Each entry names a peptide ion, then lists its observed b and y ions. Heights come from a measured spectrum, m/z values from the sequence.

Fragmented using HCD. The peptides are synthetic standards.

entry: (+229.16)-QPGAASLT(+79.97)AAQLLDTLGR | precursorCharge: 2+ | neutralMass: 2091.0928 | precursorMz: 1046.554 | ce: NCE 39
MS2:
175.119:0.13 = y1
232.140:0.05 = y2
358.229:1.00 = b1
446.272:0.50 = y4
455.282:0.02 = b2
512.303:0.06 = b3
561.299:0.07 = y5
583.340:0.09 = b4
654.377:0.08 = b5
674.383:0.05 = y6
741.409:0.07 = b6
787.467:0.05 = y7
854.493:0.03 = b7
915.526:0.04 = y8
986.563:0.07 = y9
1057.600:0.12 = y10

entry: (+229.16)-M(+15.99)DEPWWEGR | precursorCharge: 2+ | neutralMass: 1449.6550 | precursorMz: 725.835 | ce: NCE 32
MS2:
175.119:0.41 = y1
232.140:1.00 = y2
361.183:0.09 = y3
377.206:0.09 = b1
492.233:0.17 = b2
547.262:0.08 = y4
621.275:0.23 = b3
718.328:0.30 = b4
733.342:0.05 = y5
830.394:0.95 = y6
904.407:0.17 = b5
959.437:0.67 = y7
1074.464:0.25 = y8
1090.487:0.05 = b6
1219.529:0.05 = b7

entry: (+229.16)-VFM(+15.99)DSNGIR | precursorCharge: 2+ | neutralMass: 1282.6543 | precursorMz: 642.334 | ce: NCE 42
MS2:
175.119:0.73 = y1
288.203:0.05 = y2
329.239:0.61 = b1
345.224:0.08 = y3
459.267:0.11 = y4
476.307:0.29 = b2
546.299:1.00 = y5
623.342:0.03 = b3
661.326:0.14 = y6
738.369:0.04 = b4
825.401:0.02 = b5
939.444:0.01 = b6
996.466:0.02 = b7

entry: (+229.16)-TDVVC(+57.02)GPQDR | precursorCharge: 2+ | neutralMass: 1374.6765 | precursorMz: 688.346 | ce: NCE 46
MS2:
175.119:0.63 = y1
290.146:0.05 = y2
331.218:0.10 = b1
418.204:0.01 = y3
446.245:1.00 = b2
515.257:0.08 = y4
545.313:0.53 = b3
572.279:0.10 = y5
644.382:0.20 = b4
732.309:0.07 = y6
804.412:0.08 = b5
831.378:0.05 = y7
861.434:0.08 = b6
930.446:0.16 = y8
1045.473:0.03 = y9

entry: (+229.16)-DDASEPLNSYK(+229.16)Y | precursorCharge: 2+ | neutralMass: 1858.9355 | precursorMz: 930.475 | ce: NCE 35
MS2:
345.197:0.36 = b1
460.224:1.00 = b2
531.261:0.29 = b3
539.339:0.38 = y2
618.293:0.32 = b4
702.402:0.15 = y3
747.336:0.64 = b5
789.434:0.18 = y4
839.938:0.17 = b11++
844.389:0.09 = b6
903.477:0.15 = y5
957.473:0.13 = b7
1016.561:0.03 = y6
1071.516:0.10 = b8
1113.614:0.39 = y7
1158.548:0.05 = b9
1242.657:0.04 = y8
1321.611:0.04 = b10
1329.689:0.04 = y9
1400.726:0.08 = y10
1515.753:0.02 = y11

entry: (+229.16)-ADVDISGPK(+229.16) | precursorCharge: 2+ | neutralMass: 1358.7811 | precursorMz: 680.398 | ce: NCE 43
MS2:
301.207:0.19 = b1
376.276:0.15 = y1
416.234:0.91 = b2
473.328:0.34 = y2
515.303:0.12 = b3
530.350:0.29 = y3
617.382:0.31 = y4
630.330:1.00 = b4
730.466:0.16 = y5
743.414:0.12 = b5
830.446:0.10 = b6
845.493:0.06 = y6
887.467:0.06 = b7
944.561:0.04 = y7
1059.588:0.03 = y8

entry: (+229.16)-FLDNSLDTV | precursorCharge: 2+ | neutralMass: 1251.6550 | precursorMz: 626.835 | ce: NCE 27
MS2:
118.086:0.07 = y1
219.134:0.67 = y2
334.161:0.12 = y3
605.350:0.33 = b3
719.393:0.31 = b4
806.425:0.88 = b5
919.509:1.00 = b6
1034.536:0.97 = b7

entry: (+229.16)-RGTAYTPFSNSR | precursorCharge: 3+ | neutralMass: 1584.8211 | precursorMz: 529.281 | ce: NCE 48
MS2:
175.119:1.00 = y1
193.639:0.21 = b1++
222.150:0.12 = b2++
262.151:0.31 = y2
272.674:0.38 = b3++
308.192:0.51 = b4++
354.177:0.09 = y6++
376.194:0.08 = y3
386.271:0.25 = b1
389.724:0.47 = b5++
440.248:0.36 = b6++
443.293:0.05 = b2
463.226:0.99 = y4
488.774:0.07 = b7++
544.340:0.23 = b3
562.309:0.03 = b8++
610.294:0.90 = y5
615.378:0.44 = b4
707.347:0.87 = y6
778.441:0.11 = b5
808.395:0.06 = y7
879.489:0.04 = b6
971.458:0.02 = y8

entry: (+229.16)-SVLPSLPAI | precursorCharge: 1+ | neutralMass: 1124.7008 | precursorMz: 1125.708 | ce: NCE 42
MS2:
203.139:0.03 = y2
300.192:0.09 = y3
317.202:0.90 = b1
416.271:1.00 = b2
529.355:0.54 = b3
626.407:0.05 = b4
713.440:0.11 = b5

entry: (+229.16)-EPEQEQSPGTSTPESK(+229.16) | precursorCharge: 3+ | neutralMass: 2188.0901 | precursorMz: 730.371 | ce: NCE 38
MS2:
345.205:0.22 = y4++
359.213:0.26 = b1
376.276:0.12 = y1
456.266:0.04 = b2
463.308:0.32 = y2
566.806:0.07 = y9++
585.308:0.22 = b3
592.350:0.13 = y3
689.403:1.00 = y4
713.367:0.21 = b4
790.451:0.13 = y5
842.409:0.25 = b5
877.483:0.10 = y6
970.468:0.20 = b6
978.531:0.02 = y7
1035.552:0.04 = y8
1057.500:0.28 = b7
1132.605:0.08 = y9
1219.637:0.02 = y10

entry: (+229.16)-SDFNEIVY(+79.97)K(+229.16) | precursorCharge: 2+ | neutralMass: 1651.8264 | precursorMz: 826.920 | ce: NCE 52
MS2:
317.202:0.25 = b1
376.276:0.17 = y1
432.229:1.00 = b2
579.298:0.18 = b3
619.305:0.05 = y2
693.341:0.36 = b4
718.374:0.02 = y3
822.383:0.25 = b5
935.467:0.03 = b6